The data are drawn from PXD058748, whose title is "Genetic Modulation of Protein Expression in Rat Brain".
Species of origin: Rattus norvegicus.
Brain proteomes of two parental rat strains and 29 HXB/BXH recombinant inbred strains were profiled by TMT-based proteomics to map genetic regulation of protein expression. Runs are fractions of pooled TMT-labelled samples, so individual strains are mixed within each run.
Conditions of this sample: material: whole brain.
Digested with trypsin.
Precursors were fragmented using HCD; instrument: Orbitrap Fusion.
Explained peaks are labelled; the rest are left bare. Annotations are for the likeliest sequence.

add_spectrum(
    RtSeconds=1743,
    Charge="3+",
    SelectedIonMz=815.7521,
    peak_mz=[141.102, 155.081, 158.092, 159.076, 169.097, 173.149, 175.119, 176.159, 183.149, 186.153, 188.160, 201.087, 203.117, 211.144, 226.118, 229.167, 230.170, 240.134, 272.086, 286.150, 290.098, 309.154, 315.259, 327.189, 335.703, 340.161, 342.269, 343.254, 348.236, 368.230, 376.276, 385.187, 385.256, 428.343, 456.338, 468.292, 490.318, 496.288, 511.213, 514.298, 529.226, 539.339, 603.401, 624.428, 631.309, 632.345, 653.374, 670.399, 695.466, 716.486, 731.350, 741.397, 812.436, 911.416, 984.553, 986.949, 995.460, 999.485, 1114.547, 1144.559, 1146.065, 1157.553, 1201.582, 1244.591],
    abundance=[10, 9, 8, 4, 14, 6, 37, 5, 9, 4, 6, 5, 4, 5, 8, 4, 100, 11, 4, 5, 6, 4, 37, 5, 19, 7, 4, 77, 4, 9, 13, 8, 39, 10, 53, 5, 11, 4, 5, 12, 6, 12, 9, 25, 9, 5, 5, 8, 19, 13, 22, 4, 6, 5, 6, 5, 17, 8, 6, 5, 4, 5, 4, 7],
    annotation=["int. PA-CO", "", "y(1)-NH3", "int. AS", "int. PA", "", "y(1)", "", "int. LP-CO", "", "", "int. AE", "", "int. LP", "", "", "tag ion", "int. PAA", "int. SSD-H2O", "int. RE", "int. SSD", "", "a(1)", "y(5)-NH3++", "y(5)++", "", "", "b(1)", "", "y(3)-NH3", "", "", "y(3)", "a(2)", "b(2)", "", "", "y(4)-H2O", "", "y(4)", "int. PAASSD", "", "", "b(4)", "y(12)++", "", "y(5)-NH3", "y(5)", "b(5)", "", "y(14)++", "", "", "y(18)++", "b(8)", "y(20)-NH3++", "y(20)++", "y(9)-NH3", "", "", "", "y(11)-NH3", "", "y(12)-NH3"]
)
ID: (tmt)-LLPAASSDAESGTGSSDREPLR
Match confidence: 0.90
Mods: a TMT 6/10/11-plex tag on the N-terminus
Formula: C98[13C]4H170N29[15N]O39
Calculated monoisotopic mass: 2444.2346 Da
Precursor error: -0.1 ppm
Measured neutral mass: 2444.234 Da
Order taken from the database: P3-A4, S6-D8, A9-E10, S11-D17, P20-L21